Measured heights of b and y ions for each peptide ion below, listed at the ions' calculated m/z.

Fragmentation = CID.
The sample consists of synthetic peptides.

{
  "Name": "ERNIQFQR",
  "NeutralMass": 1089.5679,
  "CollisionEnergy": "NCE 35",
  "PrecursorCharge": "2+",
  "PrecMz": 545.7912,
  "mz": [175.119, 286.151, 303.178, 400.194, 450.246, 481.270, 513.278, 578.305, 641.337, 691.389, 788.405, 805.432, 916.464],
  "intensity": [6, 6, 3, 2, 14, 100, 5, 14, 13, 8, 10, 19, 13],
  "label": ["y1", "b2", "y2", "b3", "y3", "y7^2", "b4", "y4", "b5", "y5", "b6", "y6", "b7"]
}

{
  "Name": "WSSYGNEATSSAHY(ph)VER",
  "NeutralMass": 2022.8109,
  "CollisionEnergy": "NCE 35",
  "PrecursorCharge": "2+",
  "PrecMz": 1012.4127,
  "mz": [304.162, 403.230, 514.714, 600.756, 646.260, 689.787, 695.278, 722.299, 750.809, 783.319, 811.301, 824.321, 832.341, 854.356, 875.857, 895.358, 919.373, 925.357, 941.388, 996.406, 1028.420, 1083.438, 1129.467, 1170.470, 1200.505, 1241.507, 1329.547, 1378.566, 1443.590, 1500.611, 1621.595, 1720.664, 1837.739, 1849.707],
  "intensity": [2, 18, 7, 6, 42, 2, 3, 13, 37, 64, 11, 20, 35, 30, 100, 22, 21, 7, 34, 12, 53, 1, 57, 6, 66, 2, 12, 25, 18, 16, 23, 6, 1, 10],
  "label": ["y2", "y3", "y8^2", "y10^2", "y4", "b13^2", "b6", "y12^2", "y13^2", "y5", "b14^2", "b7", "y14^2", "y6", "y15^2", "b8", "y16^2", "b16^2", "y7", "b9", "y8", "b10", "y9", "b11", "y10", "b12", "y11", "b13", "y12", "y13", "b14", "b15", "y16", "b16"]
}

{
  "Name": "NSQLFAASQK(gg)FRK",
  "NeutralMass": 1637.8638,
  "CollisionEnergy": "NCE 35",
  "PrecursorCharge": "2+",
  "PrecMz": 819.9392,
  "mz": [303.214, 330.141, 443.225, 450.282, 454.259, 489.778, 525.296, 590.293, 595.302, 598.830, 655.372, 661.330, 692.420, 719.402, 732.367, 746.886, 762.918, 907.511, 947.458, 978.548, 1049.585, 1189.596, 1196.653, 1309.738, 1336.664, 1437.796, 1492.766],
  "intensity": [12, 30, 33, 17, 4, 7, 6, 30, 2, 16, 36, 16, 37, 44, 12, 18, 60, 83, 2, 94, 100, 3, 90, 25, 5, 3, 5],
  "label": ["y2", "b3", "b4", "y3", "y6^2", "y7^2", "y8^2", "b5", "b10^2", "y9^2", "y10^2", "b6", "y4", "y11^2", "b7", "b12^2", "y12^2", "y6", "b9", "y7", "y8", "b10", "y9", "y10", "b11", "y11", "b12"]
}